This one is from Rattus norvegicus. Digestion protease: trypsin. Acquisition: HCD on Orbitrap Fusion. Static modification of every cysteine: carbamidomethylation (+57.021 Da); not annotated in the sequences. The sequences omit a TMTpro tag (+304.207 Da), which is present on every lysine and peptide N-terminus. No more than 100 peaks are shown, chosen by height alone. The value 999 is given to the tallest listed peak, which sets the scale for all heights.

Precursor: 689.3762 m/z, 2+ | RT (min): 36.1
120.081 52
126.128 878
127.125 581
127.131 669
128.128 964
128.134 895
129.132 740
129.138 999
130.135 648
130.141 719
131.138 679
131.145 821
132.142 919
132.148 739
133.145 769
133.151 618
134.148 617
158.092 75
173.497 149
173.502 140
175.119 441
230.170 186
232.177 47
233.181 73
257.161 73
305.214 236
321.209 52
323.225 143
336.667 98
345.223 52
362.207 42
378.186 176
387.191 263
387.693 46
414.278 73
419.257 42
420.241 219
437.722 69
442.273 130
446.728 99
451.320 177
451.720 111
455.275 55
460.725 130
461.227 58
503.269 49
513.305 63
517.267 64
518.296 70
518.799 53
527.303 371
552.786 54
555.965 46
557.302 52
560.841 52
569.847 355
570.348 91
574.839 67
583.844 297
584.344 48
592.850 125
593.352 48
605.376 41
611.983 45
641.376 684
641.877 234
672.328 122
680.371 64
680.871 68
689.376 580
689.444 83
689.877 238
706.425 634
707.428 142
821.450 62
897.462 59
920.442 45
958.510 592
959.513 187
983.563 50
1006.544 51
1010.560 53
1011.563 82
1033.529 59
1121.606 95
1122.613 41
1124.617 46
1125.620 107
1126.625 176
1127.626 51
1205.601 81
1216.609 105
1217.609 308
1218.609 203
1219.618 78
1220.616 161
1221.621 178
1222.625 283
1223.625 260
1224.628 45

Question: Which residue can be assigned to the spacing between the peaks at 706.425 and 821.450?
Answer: Observed 115.025, residue mass 115.027, matched to aspartate (D).

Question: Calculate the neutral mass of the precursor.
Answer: Subtract 1.00728 from the m/z and multiply the result by 2: 1376.738 Da.

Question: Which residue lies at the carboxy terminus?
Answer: Arginine [R].

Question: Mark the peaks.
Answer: y1 = 175.12; y3 = 345.22; y5 = 605.38; y6 = 706.43; y7 = 821.45; y8 = 958.51; b1 = 420.24; b2 = 557.30; b3 = 672.33; b4^2 = 387.19; b5 = 920.44; b5^2 = 460.73; b6 = 1033.53; b6^2 = 517.27; b7^2 = 552.79; y1-NH3 = 158.09; y2-NH3 = 257.16; b4-H2O^2 = 378.19; b5-H2O^2 = 451.72; precursor-H2O^2 = 680.37; precursor^2 = 689.38; int TFL = 362.21; Imm-F = 120.08; tag ion = 305.21; reporter ion = 126.13; reporter ion = 127.13; reporter ion = 127.13; reporter ion = 128.13; reporter ion = 128.13; reporter ion = 129.13; reporter ion = 129.14; reporter ion = 130.14; reporter ion = 130.14; reporter ion = 131.14; reporter ion = 131.15; reporter ion = 132.14; reporter ion = 132.15; reporter ion = 133.15; reporter ion = 133.15; reporter ion = 134.15; b4^2 M+1 = 387.69; b5^2 M+1 = 461.23; precursor-H2O^2 M+1 = 680.87; precursor^2 M+1 = 689.88; y6 M+1 = 707.43; y8 M+1 = 959.51

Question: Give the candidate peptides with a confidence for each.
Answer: DHDTFLAVR (prob. 99%)

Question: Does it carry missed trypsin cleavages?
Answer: None were missed.

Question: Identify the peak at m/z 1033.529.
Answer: The ion observed at m/z 1033.529 is b6. It represents the first 6 residues (DHDTFL), charge 1+.

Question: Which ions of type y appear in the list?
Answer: y1, y3, y5, y6, y7 and y8.

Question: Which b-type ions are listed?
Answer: b1, b2, b3, b4, b5, b6 and b7.